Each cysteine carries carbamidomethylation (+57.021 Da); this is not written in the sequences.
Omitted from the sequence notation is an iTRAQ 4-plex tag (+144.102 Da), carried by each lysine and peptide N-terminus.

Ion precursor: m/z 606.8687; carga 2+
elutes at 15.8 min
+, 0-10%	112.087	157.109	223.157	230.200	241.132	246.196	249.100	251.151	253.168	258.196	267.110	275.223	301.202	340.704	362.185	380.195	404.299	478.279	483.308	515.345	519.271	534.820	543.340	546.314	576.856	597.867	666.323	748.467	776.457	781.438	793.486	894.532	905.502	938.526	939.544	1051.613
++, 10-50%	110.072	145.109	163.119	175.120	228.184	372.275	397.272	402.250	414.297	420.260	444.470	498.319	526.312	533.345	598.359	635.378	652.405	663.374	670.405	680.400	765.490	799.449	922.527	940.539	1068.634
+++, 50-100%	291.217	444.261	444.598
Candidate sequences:
* IREHLEK	80%
* LREHIEK	15%
Neutral mass: 1211.723 Da
Peak annotations (first sequence):
mz,ion
291.22,y1
145.11,whole tag
420.26,y2
110.07,immonium H
533.35,y3
526.31,b3-17
402.25,y2-18
663.37,b4-17
670.41,y4
414.30,b2
598.36,prec-17^2
765.49,a5
680.40,b4
652.41,a4
922.53,b6
397.27,b2-17
799.45,y5
543.34,b3
894.53,a6
251.15,int(HL)
781.44,y5-18
515.35,a3
258.20,b1
362.19,int(EHL-18)
380.20,int(EHL)
793.49,b5
249.10,int(EH-18)
230.20,a1
267.11,int(EH)
938.53,y6-17
776.46,b5-17
340.70,b4^2
112.09,immonium R-17
905.50,b6-17
597.87,prec-18^2
223.16,int(HL-28)
478.28,y6^2

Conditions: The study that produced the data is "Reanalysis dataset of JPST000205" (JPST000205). The sample derives from Homo sapiens. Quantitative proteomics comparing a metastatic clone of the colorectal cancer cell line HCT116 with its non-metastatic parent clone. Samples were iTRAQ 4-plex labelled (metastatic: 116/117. Enzyme: trypsin. The instrument was LTQ Orbitrap Velos.